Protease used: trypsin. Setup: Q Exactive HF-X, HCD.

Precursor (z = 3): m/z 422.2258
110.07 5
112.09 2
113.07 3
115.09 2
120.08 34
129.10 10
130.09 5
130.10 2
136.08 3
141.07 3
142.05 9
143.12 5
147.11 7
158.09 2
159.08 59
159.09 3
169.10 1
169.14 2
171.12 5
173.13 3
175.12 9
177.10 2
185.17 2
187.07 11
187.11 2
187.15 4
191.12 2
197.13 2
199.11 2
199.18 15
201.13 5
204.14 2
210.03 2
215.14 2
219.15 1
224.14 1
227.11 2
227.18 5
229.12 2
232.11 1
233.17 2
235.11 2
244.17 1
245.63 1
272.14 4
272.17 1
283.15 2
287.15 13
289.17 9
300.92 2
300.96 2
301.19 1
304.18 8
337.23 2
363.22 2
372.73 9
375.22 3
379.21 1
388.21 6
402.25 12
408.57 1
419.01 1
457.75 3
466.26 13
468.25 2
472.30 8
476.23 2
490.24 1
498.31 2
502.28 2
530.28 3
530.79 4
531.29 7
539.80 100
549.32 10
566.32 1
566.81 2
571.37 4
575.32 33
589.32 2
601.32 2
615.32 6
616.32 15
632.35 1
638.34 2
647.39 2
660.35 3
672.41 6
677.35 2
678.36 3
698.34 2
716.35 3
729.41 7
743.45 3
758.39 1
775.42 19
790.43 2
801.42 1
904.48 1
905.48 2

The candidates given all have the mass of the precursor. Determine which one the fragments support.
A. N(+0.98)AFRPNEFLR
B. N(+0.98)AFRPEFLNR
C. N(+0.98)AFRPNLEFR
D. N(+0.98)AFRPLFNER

Result: B, N(+0.98)AFRPEFLNR.

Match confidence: 99%
Assignments: 112.09 imm R-NH3; 120.08 imm F; 158.09 y1-NH3+; 159.08 a2+; 175.12 y1+; 187.07 b2+; 199.11 int PE-CO; 227.11 int PE; 245.63 b4++; 272.14 y2-NH3+; 289.17 y2+; 304.18 int FR; 375.22 int AFR; 379.21 y6-H2O++; 388.21 y6++; 402.25 y3+; 457.75 y7-NH3++; 466.26 y7++; 490.24 b4+; 530.28 int FRPE; 530.79 y8-H2O++; 531.29 y8-NH3++; 539.80 y8++; 549.32 y4+; 566.32 y9-H2O++; 566.81 y9-NH3++; 575.32 y9++; 660.35 y5-H2O+; 678.36 y5+; 698.34 b6-H2O+; 716.35 b6+; 758.39 y6-NH3+; 775.42 y6+